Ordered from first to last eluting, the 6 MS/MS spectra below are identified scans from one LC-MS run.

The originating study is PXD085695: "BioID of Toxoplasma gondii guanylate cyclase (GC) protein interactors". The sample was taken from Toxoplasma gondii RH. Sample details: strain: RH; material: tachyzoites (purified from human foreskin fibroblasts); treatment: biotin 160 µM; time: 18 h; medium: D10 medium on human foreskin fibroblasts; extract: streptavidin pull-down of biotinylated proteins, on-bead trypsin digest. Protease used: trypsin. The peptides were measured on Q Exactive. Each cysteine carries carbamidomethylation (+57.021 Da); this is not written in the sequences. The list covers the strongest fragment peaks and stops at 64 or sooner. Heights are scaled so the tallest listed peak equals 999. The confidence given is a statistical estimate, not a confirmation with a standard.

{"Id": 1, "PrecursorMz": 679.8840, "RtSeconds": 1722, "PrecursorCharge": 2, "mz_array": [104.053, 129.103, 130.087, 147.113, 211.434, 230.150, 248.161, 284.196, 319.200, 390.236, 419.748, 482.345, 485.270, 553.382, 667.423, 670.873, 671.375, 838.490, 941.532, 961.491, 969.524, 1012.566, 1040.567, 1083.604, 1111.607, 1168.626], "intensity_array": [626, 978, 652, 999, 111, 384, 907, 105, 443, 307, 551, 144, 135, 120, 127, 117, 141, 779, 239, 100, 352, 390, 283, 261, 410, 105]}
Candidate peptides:
#1 RVLIANNGMAATK: 0.99
Peak annotations:
| m/z | ion |
|---|---|
| 104.053 | Imm-M |
| 129.103 | y1-H2O |
| 130.087 | y1-NH3 |
| 147.113 | y1 |
| 230.150 | y2-H2O |
| 248.161 | y2 |
| 319.200 | y3 |
| 390.236 | y4 |
| 419.748 | b8(2+) |
| 482.345 | b4 |
| 485.270 | b9(2+) |
| 553.382 | b5 |
| 667.423 | b6 |
| 670.873 | p-H2O(2+) |
| 671.375 | p-NH3(2+) |
| 838.490 | b8 |
| 941.532 | a9 |
| 969.524 | b9 |
| 1040.567 | b10 |
| 1083.604 | a11 |
| 1111.607 | b11 |

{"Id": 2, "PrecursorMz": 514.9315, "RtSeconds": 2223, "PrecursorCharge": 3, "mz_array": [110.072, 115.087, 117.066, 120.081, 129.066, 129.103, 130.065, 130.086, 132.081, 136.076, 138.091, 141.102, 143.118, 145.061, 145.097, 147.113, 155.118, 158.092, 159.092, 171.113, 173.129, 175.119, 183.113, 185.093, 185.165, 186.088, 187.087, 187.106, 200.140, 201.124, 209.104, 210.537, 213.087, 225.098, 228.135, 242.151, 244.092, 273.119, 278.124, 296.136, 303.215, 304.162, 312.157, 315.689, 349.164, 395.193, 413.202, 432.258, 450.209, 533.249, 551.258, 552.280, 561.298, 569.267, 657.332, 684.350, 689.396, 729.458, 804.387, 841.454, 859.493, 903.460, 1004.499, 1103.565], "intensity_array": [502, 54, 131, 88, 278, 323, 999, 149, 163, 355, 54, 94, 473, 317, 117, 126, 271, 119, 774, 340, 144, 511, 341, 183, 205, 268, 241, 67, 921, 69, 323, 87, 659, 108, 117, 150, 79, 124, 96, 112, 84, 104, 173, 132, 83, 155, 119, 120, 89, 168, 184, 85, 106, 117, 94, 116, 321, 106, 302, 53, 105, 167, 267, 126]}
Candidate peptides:
#1 NLPDVTVNEEERK: 0.99
Peak annotations:
| m/z | ion |
|---|---|
| 129.103 | y1-H2O |
| 130.086 | y1-NH3 |
| 147.113 | y1 |
| 200.140 | a2 |
| 228.135 | b2 |
| 303.215 | y2 |
| 432.258 | y3 |
| 552.280 | y9(2+) |
| 561.298 | y4 |
| 804.387 | y6 |
| 903.460 | y7 |
| 1004.499 | y8 |
| 1103.565 | y9 |

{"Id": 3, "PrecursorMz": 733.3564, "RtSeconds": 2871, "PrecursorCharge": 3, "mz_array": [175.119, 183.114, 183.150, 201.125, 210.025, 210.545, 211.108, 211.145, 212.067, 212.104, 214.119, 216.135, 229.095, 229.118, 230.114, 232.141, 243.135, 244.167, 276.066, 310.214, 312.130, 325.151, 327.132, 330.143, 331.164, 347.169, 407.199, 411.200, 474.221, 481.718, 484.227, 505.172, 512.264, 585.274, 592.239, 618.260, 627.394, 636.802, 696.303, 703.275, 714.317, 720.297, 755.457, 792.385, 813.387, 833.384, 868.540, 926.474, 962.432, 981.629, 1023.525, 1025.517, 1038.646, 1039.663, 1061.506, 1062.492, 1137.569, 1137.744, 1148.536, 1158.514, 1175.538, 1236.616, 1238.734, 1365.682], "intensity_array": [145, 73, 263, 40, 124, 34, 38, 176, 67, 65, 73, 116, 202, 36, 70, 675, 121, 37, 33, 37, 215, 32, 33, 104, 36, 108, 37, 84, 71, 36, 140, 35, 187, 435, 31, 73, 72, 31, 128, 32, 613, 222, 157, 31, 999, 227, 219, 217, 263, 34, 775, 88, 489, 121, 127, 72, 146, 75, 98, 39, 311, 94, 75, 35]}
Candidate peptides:
#1 SKDCTQIEVNPLVETHDGR: 0.99
Peak annotations:
| m/z | ion |
|---|---|
| 175.119 | y1 |
| 183.150 | PL-CO internal |
| 201.125 | EV-CO internal |
| 211.108 | EV-H2O internal |
| 211.145 | PL internal |
| 212.104 | NP internal |
| 214.119 | VN internal |
| 216.135 | b2 |
| 229.118 | EV internal |
| 230.114 | TQ internal |
| 232.141 | y2 |
| 243.135 | IE internal |
| 276.066 | DC internal |
| 310.214 | PLV internal |
| 330.143 | y3-NH3 |
| 331.164 | b3 |
| 347.169 | y3 |
| 407.199 | y7(2+) |
| 481.718 | b8(2+) |
| 484.227 | y4 |
| 505.172 | DCTQ internal |
| 512.264 | y9(2+) |
| 585.274 | y5 |
| 592.239 | b5 |
| 636.802 | b11(2+) |
| 696.303 | y6-H2O |
| 703.275 | b6-NH3 |
| 714.317 | y6 |
| 720.297 | b6 |
| 813.387 | y7 |
| 833.384 | b7 |
| 926.474 | y8 |
| 962.432 | b8 |
| 1023.525 | y9 |
| 1061.506 | b9 |
| 1137.569 | y10 |
| 1158.514 | b10-NH3 |
| 1175.538 | b10 |
| 1365.682 | y12 |
Probable co-eluting peptide: NNTVGLIQLNRPK/2 at m/z 733.93, with b2 229.095, y2 244.167, y5 627.394, y6 755.457, y7 868.540, y8 981.629, y9 1038.646

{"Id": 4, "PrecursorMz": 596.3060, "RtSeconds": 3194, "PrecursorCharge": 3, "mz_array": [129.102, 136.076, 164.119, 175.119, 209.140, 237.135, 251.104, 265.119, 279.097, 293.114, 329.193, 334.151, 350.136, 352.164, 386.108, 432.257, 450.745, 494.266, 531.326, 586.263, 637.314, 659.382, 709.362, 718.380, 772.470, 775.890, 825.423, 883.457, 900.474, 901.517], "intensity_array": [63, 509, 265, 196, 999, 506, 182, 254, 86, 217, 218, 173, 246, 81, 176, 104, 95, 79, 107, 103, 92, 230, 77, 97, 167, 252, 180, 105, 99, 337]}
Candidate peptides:
#1 HVDYAITSPFGGGRPGR: 0.99
Peak annotations:
| m/z | ion |
|---|---|
| 136.076 | Imm-Y |
| 175.119 | y1 |
| 209.140 | a2 |
| 237.135 | b2 |
| 251.104 | DY-CO internal |
| 279.097 | DY internal |
| 329.193 | y3 |
| 334.151 | b3-H2O |
| 350.136 | DYA internal |
| 352.164 | b3 |
| 450.745 | y9(2+) |
| 494.266 | y10(2+) |
| 586.263 | b5 |
| 718.380 | y14(2+) |
| 775.890 | y15(2+) |
| 825.423 | y16(2+) |
| 883.457 | y9-NH3 |
| 900.474 | y9 |

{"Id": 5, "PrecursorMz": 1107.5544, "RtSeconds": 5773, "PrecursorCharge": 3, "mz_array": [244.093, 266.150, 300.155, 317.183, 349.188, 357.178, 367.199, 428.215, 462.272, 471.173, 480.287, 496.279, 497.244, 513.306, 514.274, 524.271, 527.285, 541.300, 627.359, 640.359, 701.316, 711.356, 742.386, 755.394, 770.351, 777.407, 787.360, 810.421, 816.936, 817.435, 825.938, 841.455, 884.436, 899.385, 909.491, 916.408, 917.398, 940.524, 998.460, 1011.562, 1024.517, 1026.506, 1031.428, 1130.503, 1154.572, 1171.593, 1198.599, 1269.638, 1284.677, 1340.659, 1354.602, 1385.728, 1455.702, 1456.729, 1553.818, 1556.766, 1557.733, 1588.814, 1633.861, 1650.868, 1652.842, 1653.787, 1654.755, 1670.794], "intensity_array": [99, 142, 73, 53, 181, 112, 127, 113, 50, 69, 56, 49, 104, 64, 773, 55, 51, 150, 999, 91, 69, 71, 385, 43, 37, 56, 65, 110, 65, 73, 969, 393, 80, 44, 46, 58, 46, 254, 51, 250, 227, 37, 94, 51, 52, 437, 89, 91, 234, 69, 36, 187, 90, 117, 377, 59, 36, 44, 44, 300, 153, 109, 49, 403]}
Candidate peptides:
#1 ALDQLVDEGKEAADTNPPATLCAVVDLPQNR: 0.99
Peak annotations:
| m/z | ion |
|---|---|
| 244.093 | DQ internal |
| 266.150 | PPA internal |
| 300.155 | b3 |
| 357.178 | LDQ internal |
| 367.199 | PPAT internal |
| 428.215 | b4 |
| 497.244 | y4-NH3 |
| 513.306 | a5 |
| 514.274 | y4 |
| 524.271 | b5-NH3 |
| 541.300 | b5 |
| 627.359 | y5 |
| 742.386 | y6 |
| 755.394 | b7 |
| 777.407 | y14(2+) |
| 816.936 | y15-H2O(2+) |
| 817.435 | y15-H2O(2+)+i |
| 825.938 | y15(2+) |
| 841.455 | y7 |
| 884.436 | b8 |
| 940.524 | y8 |
| 1011.562 | y9 |
| 1026.506 | y19(2+) |
| 1154.572 | y10-NH3 |
| 1171.593 | y10 |
| 1198.599 | b11 |
| 1269.638 | b12 |
| 1284.677 | y11 |
| 1385.728 | y12 |
| 1455.702 | b14 |
| 1553.818 | y14 |
| 1650.868 | y15 |
| 1670.794 | b16 |

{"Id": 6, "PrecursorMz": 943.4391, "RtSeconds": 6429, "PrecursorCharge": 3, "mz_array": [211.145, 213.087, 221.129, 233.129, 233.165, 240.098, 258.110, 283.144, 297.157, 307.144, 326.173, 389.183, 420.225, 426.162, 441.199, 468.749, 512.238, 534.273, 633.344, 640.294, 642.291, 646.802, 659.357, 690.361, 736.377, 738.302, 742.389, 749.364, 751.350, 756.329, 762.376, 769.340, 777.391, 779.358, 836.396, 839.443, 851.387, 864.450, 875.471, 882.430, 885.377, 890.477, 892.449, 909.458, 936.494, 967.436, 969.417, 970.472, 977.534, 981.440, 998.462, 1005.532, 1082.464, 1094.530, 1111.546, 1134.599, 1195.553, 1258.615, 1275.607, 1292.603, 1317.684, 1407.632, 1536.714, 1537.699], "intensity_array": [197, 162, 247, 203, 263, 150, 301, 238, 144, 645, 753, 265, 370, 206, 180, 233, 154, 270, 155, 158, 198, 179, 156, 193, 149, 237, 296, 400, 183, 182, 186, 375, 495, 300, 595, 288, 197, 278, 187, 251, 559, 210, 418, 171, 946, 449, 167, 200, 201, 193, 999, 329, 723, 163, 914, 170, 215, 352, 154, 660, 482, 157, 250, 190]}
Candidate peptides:
#1 FIDEHNELLFYDPLDMSSQNICK: 0.99
Peak annotations:
| m/z | ion |
|---|---|
| 211.145 | PL internal |
| 213.087 | DP internal |
| 233.165 | a2 |
| 307.144 | y2 |
| 326.173 | DPL internal |
| 420.225 | y3 |
| 441.199 | DPLD internal |
| 534.273 | y4 |
| 642.291 | b5 |
| 646.802 | y11(2+) |
| 749.364 | y6 |
| 756.329 | b6 |
| 836.396 | y7 |
| 885.377 | b7 |
| 967.436 | y8 |
| 970.472 | a8 |
| 981.440 | b8-NH3 |
| 998.462 | b8 |
| 1082.464 | y9 |
| 1094.530 | b9-NH3 |
| 1111.546 | b9 |
| 1195.553 | y10 |
| 1258.615 | b10 |
| 1292.603 | y11 |
| 1407.632 | y12 |
| 1536.714 | b12 |